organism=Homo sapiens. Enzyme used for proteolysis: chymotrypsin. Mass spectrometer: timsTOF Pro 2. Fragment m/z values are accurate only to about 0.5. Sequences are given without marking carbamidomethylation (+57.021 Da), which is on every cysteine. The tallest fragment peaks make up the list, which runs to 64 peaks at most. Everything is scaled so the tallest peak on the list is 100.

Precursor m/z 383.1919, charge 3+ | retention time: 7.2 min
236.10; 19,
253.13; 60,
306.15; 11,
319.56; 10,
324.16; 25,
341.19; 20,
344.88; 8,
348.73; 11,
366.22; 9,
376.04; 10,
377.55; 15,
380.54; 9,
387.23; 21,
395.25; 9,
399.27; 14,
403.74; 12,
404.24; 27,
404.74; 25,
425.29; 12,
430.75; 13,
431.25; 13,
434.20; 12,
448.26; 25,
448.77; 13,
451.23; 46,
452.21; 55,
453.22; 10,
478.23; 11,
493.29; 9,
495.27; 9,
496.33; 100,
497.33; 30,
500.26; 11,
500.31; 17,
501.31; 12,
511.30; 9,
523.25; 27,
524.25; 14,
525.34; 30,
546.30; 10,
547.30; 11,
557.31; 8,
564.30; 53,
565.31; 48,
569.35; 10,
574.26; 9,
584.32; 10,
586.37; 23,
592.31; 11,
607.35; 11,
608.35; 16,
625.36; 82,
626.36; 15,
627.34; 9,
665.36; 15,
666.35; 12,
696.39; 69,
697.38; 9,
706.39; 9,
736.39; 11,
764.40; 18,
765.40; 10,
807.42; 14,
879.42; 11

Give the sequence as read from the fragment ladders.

Precursor m/z 383.1919, charge 3+, neutral mass 1146.554 Da.

Take water plus a proton (19.018) as the start and read the y series from the C-terminus:
y? 425.29: +406.27 = a gap, not read here
y? 496.33: +71.04 = A
y? 625.36: +129.03 = E
y? 696.39: +71.03 = A
From the final y ion to the full peptide (MH+): 451.17 = a gap, not read here

The b series is read from the N-terminus and starts from a proton (1.007):
b2 253.13: +252.12 = possibly D + H (order not shown)
b3 324.16: +71.03 = A
b4 452.21: +128.05 = K/Q
b5 523.25: +71.04 = A
b? 879.42: +356.17 = a gap, not read here
The gap from the last b ion to the whole peptide (MH+, less water) is 250.13, which corresponds to possibly H + L/I, or S + Y (order not shown)

Across the two ladders, b 879.42 to the complement of y 425.29: 156.14 = R

Together the steps give [252.12]A(K/Q)AEAR[250.13], with each open stretch written as its mass.

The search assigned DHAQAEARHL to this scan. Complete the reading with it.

252.12 Da is DH, whose residues add up to 252.086.
250.13 Da is HL, whose residues add up to 250.143.
The whole peptide comes to 1146.553 Da, against 1146.554 measured.

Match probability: 99%
Ions assigned: 253.13 [b2], 306.15 [b3-H2O], 324.16 [b3], 348.73 [y6 2+], 425.29 [y3], 434.20 [b4-H2O], 448.26 [y8 2+], 452.21 [b4], 453.22 [b4 iso1], 496.33 [y4], 497.33 [y4 iso1], 523.25 [b5], 625.36 [y5], 626.36 [y5 iso1], 696.39 [y6], 697.38 [y6 iso1], 879.42 [b8]